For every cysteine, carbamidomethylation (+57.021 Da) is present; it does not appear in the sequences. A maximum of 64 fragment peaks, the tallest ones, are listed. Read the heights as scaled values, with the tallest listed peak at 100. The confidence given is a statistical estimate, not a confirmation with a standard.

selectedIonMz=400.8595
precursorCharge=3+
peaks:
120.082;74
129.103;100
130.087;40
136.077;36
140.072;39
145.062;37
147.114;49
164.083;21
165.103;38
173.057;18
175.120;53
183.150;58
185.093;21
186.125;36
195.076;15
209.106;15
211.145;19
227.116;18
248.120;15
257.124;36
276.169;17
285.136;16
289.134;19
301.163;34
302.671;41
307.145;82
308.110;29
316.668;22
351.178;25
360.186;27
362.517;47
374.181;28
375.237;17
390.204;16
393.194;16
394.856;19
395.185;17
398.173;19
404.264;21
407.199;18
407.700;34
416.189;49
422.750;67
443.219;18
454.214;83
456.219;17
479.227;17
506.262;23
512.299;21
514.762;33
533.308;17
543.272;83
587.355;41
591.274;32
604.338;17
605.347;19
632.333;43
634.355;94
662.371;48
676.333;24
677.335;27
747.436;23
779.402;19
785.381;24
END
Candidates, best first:
- N(+0.98)GSRPPHFCK (prob. 0.99)
Modifications: deamidation on N1; Elemental formula: C51H77N17O15S; Mass error: +5.1 ppm; Bonds covered: 8 of 9; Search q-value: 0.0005; Observed mass: 1199.557 Da; Residues whose order the peaks leave open: S3-R4
Assignments:
imm F 120.082
y1-H2O 129.103
y1-NH3 130.087
a2 145.062
y1 147.114
b2 173.057
b5-H2O^2 248.120
b5^2 257.124
y2-H2O 289.134
int GSR 301.163
y2 307.145
y9^3 362.517
b7^2 374.181
y6^2 393.194
p-H2O^3 394.856
p-NH3^3 395.185
b4 416.189
y3 454.214
y8^2 514.762
y9^2 543.272
y4 591.274
y6 785.381

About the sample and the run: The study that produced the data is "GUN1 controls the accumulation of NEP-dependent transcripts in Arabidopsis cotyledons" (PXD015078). The sample was obtained from Arabidopsis thaliana. Conditions of this sample: strain: Col-0; genotype: wild type; material: seedlings (cotyledons); treatment: lincomycin; time: 6 days after sowing; extract: soluble protein fraction. The peptides result from digestion with trypsin. Instrument: Q Exactive.